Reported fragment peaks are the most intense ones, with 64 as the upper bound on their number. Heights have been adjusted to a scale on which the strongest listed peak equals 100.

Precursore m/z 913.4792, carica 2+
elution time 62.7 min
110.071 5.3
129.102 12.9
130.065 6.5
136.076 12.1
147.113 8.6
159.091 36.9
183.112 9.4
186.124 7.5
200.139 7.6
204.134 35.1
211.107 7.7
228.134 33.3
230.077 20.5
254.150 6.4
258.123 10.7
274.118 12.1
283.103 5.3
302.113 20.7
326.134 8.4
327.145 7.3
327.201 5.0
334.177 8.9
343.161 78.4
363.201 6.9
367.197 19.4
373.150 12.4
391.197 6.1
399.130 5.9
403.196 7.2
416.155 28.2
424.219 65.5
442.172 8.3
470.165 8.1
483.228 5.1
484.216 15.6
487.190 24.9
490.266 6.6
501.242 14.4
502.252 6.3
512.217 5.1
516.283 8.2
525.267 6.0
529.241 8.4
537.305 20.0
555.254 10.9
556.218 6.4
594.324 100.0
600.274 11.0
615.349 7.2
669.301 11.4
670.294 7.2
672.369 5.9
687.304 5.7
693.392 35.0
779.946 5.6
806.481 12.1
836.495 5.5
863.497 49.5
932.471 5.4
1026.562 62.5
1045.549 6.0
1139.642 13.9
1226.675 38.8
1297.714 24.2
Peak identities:
y1 +K	147.113
y2 +G	204.134
y3 +Y	367.197
y4 +G	424.219
y5 +L	537.305
y6 +G	594.324
y7 +V	693.392
y8 +L	806.481
y9 +G	863.497
y10 +Y	1026.562
y11 +I	1139.642
y12 +S	1226.675
y13 +A	1297.714
b2 +IN	228.134
b3 +D	343.161
b4 +W	529.241
b5 +A	600.274
b6 +S	687.304
y1-18	129.102
y2-18	186.124
b2-17	211.107
b3-17	326.134
b4-17	512.217
b6-18	669.301
a2	200.139
a4	501.242
internal ND	230.077
internal WA	258.123
internal DW-28	274.118
internal DW	302.113
internal GLVG	327.201
internal IYG	334.177
internal DWA	373.150
internal GLGY	391.197
internal NDW	416.155
internal NDWA	487.190
Imm-Y	136.076
Imm-W	159.091
Candidate sequences:
  INDWASIYGLVGLGYGK | confident
Chemical formula: C86H128N20O24
Error: +1.5 ppm
Cleavages seen: 15 of 16
Neutral mass: 1824.944 Da

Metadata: Digestion of the proteins employed trypsin. Mass spectrometer Q Exactive, fragmentation HCD.